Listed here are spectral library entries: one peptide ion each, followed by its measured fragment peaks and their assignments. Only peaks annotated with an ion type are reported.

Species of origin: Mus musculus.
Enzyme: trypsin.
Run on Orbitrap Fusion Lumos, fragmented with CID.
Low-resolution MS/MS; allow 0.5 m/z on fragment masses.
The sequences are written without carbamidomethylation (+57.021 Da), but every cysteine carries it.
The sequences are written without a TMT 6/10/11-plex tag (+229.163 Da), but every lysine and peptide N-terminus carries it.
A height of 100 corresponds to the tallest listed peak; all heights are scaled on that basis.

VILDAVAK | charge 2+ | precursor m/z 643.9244
329.27 (28) [b1]
376.31 (31) [y1]
442.34 (31) [b2]
447.32 (33) [y2]
546.39 (18) [y3]
600.46 (52) [y4-NH3]
617.42 (76) [y4]
635.02 (100) [precursor-H2O 2+]
670.51 (54) [b4]
732.58 (28) [y5]
840.64 (23) [b6]
845.66 (33) [y6]
958.67 (36) [y7]
Estimated probability: 99%

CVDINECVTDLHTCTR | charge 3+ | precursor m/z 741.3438
394.39 (22) [y6 2+]
480.82 (27) [b6 2+]
489.35 (26) [b2]
537.28 (63) [y4]
604.38 (55) [b3]
631.87 (31) [y10 2+]
656.34 (29) [y5-H2O]
674.34 (84) [y5]
709.40 (100) [b10-H2O 2+]
717.42 (72) [b4]
787.48 (28) [y6]
831.50 (43) [b5]
843.63 (31) [b12 2+]
902.49 (38) [y7]
960.47 (62) [b6]
1003.54 (99) [y8]
1004.54 (26) [y8 isotope]
1102.61 (23) [y9]
1120.54 (26) [b7]
1219.63 (22) [b8]
1435.70 (22) [b10]
Estimated probability: 99%